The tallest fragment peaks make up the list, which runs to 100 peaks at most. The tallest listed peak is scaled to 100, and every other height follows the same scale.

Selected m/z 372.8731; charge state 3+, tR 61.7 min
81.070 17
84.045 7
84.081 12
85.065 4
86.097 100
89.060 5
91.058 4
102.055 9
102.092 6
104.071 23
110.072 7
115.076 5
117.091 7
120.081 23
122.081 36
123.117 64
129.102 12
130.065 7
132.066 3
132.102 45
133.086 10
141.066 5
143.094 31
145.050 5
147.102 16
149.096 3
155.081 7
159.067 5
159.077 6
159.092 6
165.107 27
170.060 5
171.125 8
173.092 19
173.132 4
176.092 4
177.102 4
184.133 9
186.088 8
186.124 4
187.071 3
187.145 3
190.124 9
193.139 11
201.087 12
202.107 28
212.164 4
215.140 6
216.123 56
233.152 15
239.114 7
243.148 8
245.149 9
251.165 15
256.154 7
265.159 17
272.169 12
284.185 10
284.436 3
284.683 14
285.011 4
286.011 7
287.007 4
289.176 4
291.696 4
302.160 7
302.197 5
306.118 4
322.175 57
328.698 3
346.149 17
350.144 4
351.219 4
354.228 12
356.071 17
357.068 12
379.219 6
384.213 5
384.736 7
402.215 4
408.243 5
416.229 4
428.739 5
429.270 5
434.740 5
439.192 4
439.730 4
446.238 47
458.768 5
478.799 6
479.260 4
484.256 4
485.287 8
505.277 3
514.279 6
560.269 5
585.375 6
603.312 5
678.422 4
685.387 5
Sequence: AETHIKGFTL
Reliability: 0.98
Next best: none close
Calculated monoisotopic mass: 1115.5975 Da
Error: -0.0 ppm
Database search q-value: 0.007
Protein: Leucine-rich PPR motif-containing protein, mitochondrial (LRPPRC, P42704)
Species: Homo sapiens
Neutral mass: 1115.597 Da
Order taken from the database: A1-E2, I5-F8
Fragment assignments: 84.045 imm E-H2O; 84.081 imm K-NH3; 86.097 imm L/I; 102.055 imm E; 110.072 imm H; 120.081 imm F; 132.102 y1; 173.092 a2; 201.087 b2; 215.140 y2-H2O; 233.152 y2; 408.243 y7++; 439.192 b4; 458.768 y8++; 484.256 b9-H2O++; 514.279 y9-H2O++; 678.422 y6

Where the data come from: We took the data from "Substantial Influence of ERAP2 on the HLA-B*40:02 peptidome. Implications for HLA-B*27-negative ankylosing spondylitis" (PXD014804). Material from Homo sapiens was analysed. Peptides analyzed as is, no protease digest. Peptides were fragmented with HCD and the spectra were recorded on Q Exactive.